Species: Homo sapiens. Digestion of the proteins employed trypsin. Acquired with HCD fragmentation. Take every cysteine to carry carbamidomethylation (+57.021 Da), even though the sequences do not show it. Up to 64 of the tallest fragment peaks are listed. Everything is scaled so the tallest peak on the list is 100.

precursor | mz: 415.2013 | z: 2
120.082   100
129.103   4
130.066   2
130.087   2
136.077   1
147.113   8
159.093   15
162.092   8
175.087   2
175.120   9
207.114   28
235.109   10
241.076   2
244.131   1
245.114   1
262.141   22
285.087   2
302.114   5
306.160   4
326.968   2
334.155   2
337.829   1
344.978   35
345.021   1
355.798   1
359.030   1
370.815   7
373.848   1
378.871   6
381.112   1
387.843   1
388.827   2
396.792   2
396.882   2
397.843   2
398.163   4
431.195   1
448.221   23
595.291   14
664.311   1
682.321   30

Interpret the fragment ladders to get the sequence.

Precursor m/z 415.2013 at 2+ works out to 828.388 Da neutral mass.

The y-ion series, read from the C-terminus, with a start of 19.018 (water plus a proton):
y1 147.113: +128.095 = K
y2 262.141: +115.028 = D
y3 448.221: +186.080 = W
y4 595.291: +147.070 = F
y5 682.321: +87.030 = S
Remaining mass between the last y ion and MH+: 147.07 = F

The matched peptide reads FSFWDK and has a calculated mass of 828.381 Da.

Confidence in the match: confident
Identified fragments:
mz,ion
120.082,immonium F
129.103,y1-H2O
130.087,y1-NH3
147.113,y1
159.093,immonium W
207.114,a2
235.109,b2
244.131,y2-H2O
245.114,y2-NH3
262.141,y2
302.114,internal-WD
306.160,internal-FW-CO
334.155,internal-FW
431.195,y3-NH3
448.221,y3
595.291,y4
664.311,y5-H2O
682.321,y5